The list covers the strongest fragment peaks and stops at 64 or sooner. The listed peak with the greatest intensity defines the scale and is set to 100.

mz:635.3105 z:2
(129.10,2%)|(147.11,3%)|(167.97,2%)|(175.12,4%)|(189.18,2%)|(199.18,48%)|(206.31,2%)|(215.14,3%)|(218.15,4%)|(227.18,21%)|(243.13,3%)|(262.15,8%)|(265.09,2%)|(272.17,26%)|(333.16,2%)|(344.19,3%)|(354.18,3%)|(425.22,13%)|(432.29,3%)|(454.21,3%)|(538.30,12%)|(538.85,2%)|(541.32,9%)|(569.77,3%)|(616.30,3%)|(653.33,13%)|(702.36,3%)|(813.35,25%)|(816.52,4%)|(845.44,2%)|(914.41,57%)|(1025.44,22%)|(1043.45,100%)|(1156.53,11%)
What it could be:
1) LLETC(cam)DIYSR: almost certain
Backbone bonds with an ion: 9 of 9 | Observed mass: 1268.606 Da | Order not fixed by the main ion series: none
Matched peaks:
(129.10,2%) "none"|(147.11,3%) "none"|(167.97,2%) "none"|(175.12,4%) "y1"|(189.18,2%) "none"|(199.18,48%) "a2"|(206.31,2%) "none"|(215.14,3%) "int LE-CO"|(218.15,4%) "none"|(227.18,21%) "b2"|(243.13,3%) "int LE"|(262.15,8%) "y2"|(265.09,2%) "none"|(272.17,26%) "none"|(333.16,2%) "none"|(344.19,3%) "none"|(354.18,3%) "none"|(425.22,13%) "y3"|(432.29,3%) "none"|(454.21,3%) "none"|(538.30,12%) "y4"|(538.85,2%) "none"|(541.32,9%) "none"|(569.77,3%) "none"|(616.30,3%) "none"|(653.33,13%) "y5"|(702.36,3%) "none"|(813.35,25%) "y6"|(816.52,4%) "none"|(845.44,2%) "none"|(914.41,57%) "y7"|(1025.44,22%) "y8-H2O"|(1043.45,100%) "y8"|(1156.53,11%) "y9"

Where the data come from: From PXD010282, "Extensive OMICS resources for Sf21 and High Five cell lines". Organisms in this study: Spodoptera frugiperda and Trichoplusia ni. Sample conditions: strain: High Five; material: cells; extract: tryptic peptides, high pH reversed-phase prefractionated; method: MaxQuant Andromeda peak list, HCD FTMS. The peptides come from proteins digested with trypsin. Fragments with a clear isotope pattern were recalculated as singly charged ions.